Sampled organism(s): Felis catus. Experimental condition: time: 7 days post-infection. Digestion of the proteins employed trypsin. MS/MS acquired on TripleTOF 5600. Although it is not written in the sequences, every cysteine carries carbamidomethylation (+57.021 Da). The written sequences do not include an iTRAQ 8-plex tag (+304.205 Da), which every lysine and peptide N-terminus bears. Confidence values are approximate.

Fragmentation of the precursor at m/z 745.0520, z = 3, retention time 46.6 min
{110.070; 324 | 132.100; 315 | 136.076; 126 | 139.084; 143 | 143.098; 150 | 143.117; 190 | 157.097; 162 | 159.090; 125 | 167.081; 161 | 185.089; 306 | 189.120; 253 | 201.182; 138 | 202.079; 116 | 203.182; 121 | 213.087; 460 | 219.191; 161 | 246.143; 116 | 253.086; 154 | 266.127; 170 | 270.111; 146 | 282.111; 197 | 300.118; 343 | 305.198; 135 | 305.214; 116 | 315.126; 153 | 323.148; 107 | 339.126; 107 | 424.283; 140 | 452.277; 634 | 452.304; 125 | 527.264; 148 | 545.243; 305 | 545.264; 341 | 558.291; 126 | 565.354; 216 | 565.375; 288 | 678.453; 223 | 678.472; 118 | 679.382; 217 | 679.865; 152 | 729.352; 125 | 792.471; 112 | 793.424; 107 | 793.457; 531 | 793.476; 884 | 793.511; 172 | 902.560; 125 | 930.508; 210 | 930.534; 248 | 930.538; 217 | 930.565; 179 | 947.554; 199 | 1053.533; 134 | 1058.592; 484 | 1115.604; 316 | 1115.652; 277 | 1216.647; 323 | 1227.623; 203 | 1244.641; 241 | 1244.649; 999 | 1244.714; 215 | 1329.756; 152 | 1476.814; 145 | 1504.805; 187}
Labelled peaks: b8 (1244.649), b4 (793.476), b1 (452.277), b6 (1058.592), internal PD (213.087), internal SPD (300.118), y6 (545.264), imm(H) (110.070), b7 (1115.604), y1 (132.100), b2 (565.375), y2 (189.120), b5 (930.534), b3 (678.453), b9(2+) (679.382), b8-NH3 (1227.623), b10 (1504.805), a10 (1476.814), a1 (424.283), y8 (729.352), whole tag (305.214), y3 (246.143), internal HQG (323.148)
Ranked matches:
1) FLLDHQGELFPSPDSGGL (prob. 0.99)
Theoretical neutral mass: 2232.1370 Da
Precursor mass error: -1.2 ppm
Share of listed intensity explained: 50%
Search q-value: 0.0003
From protein: Rho GTPase activating protein 1 (ARHGAP1, A0ABI7XR39)
Species: Felis catus
Neutral mass: 2232.134 Da
Order taken from the database: P11-S12, P13-S15